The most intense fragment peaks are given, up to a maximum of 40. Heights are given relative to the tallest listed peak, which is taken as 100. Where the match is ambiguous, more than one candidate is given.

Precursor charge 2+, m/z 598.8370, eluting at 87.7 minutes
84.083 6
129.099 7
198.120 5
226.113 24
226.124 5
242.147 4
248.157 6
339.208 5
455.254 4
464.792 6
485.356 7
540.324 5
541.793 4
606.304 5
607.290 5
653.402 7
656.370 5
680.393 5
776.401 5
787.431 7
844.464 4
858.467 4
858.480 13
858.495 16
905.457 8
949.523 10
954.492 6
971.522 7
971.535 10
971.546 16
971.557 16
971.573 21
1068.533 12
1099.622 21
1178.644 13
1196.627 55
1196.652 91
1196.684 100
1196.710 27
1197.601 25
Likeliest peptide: PQLANRPTATK
Confidence: very strong, 99%
Molecular formula: C51H89N17O16; Explained intensity: 16%; Bonds covered: 6 of 10; Order not fixed by the main ion series: N5-R6, P7-A9, T10-K11
Interpreted peaks:
84.083 6 ?
129.099 7 ?
198.120 5 a2
226.113 24 ?
226.124 5 ?
242.147 4 ?
248.157 6 y2
339.208 5 b3
455.254 4 ?
464.792 6 ?
485.356 7 ?
540.324 5 ?
541.793 4 y10-NH3^2
606.304 5 ?
607.290 5 ?
653.402 7 ?
656.370 5 y6-NH3
680.393 5 b6
776.401 5 ?
787.431 7 y7
844.464 4 ?
858.467 4 ?
858.480 13 y8
858.495 16 ?
905.457 8 ?
949.523 10 b9
954.492 6 ?
971.522 7 ?
971.535 10 ?
971.546 16 ?
971.557 16 y9
971.573 21 ?
1068.533 12 ?
1099.622 21 y10
1178.644 13 ?
1196.627 55 ?
1196.652 91 ?
1196.684 100 ?
1196.710 27 ?
1197.601 25 ?

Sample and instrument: Conditions of this sample: organism: Helicobacter pylori. Enzymatic digestion was performed using trypsin.